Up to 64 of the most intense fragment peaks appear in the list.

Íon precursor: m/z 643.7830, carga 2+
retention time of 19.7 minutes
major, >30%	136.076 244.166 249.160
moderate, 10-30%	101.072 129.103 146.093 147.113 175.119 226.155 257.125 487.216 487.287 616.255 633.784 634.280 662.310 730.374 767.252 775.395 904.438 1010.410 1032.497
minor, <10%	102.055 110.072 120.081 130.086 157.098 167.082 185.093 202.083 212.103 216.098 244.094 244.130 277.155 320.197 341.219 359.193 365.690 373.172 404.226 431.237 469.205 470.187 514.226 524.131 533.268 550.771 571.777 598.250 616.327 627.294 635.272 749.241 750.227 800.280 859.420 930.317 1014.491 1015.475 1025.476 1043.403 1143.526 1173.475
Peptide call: LYC(+47.98)ENEKDPK
Reliability: 0.90
Modifications: trioxidation on C3
Elemental formula: C53H83N13O22S
Theoretical neutral mass: 1285.5496 Da
Precursor mass error: +1.4 ppm
Matched intensity: 55%
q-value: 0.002
Protein: Isoleucine--tRNA ligase, mitochondrial (Iars2, Q8BIJ6)
Neutral mass: 1285.551 Da
Ion assignments:
- y1+, 147.113
- y2+, 244.166
- y3+, 359.193
- y4+, 487.287
- y5+, 616.327
- y6+, 730.374
- y6++, 365.690
- y7+, 859.420
- y8+, 1010.410
- y9+, 1173.475
- b2+, 277.155
- b6+, 800.280
- b8+, 1043.403
- y1-H2O+, 129.103
- y1-NH3+, 130.086
- y2-H2O+, 226.155
- a2+, 249.160
- precursor-NH3++, 635.272
- internal EN-CO, 216.098
- internal EN, 244.094
- internal KD, 244.130
- internal EKD, 373.172
- internal NEKD, 487.216
- internal C(+47.98)ENE, 524.131
- Imm-E, 102.055
- Imm-Y, 136.076

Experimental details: Sample source (organism): Mus musculus. The study maps proteins near the Toxoplasma gondii parasitophorous vacuole membrane in infected mouse bone marrow-derived dendritic cells primed in different ways (unprimed, Pam3CSK4, IFN gamma, IFN gamma plus Pam3CSK4). Vacuole membrane regions or GBP2-positive vacuole regions were photo-biotinylated by AutoSTOMP, enriched and identified by label-free proteomics. Only one run is deposited here. Protease: trypsin. MS/MS on Q Exactive HF, fragmentation by HCD.